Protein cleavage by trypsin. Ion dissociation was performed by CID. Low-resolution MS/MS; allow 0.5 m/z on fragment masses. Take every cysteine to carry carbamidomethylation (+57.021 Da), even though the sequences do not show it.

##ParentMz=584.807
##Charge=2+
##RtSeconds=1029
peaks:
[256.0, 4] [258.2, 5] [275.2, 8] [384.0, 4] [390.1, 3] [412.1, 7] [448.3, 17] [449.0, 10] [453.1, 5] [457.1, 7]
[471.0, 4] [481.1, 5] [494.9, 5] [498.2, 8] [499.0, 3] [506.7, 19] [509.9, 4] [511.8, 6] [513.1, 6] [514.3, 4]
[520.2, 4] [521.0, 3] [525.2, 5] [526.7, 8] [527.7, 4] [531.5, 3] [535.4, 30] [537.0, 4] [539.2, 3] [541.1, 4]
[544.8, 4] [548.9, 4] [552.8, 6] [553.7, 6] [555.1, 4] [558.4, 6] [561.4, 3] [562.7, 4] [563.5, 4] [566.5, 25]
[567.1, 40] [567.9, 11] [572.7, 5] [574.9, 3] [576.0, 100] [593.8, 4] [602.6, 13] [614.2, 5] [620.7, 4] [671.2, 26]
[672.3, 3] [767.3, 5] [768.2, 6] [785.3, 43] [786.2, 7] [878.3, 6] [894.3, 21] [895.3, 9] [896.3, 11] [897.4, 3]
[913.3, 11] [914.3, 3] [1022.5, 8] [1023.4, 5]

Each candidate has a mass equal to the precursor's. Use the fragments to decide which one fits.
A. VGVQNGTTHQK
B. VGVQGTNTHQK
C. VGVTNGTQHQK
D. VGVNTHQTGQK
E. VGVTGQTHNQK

VGVQNGTTHQK, option A. b and y ion matches: 17 for A, 13 for B, 11 for C, 11 for D and 10 for E.

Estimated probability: 99%
Peak identities:
m/z 256.0: b3
m/z 275.2: y2
m/z 384.0: b4
m/z 412.1: y3
m/z 481.1: b5-17
m/z 498.2: b5
m/z 499.0: b5 isotope
m/z 506.7: y9^2
m/z 535.4: y10^2
m/z 555.1: b6
m/z 576.0: precursor-18^2
m/z 614.2: y5
m/z 671.2: y6
m/z 672.3: y6 isotope
m/z 767.3: y7-18
m/z 768.2: y7-17
m/z 785.3: y7
m/z 786.2: y7 isotope
m/z 894.3: b9
m/z 895.3: b9 isotope
m/z 896.3: y8-17
m/z 897.4: y8-17 isotope
m/z 913.3: y8
m/z 914.3: y8 isotope
m/z 1022.5: b10
m/z 1023.4: b10 isotope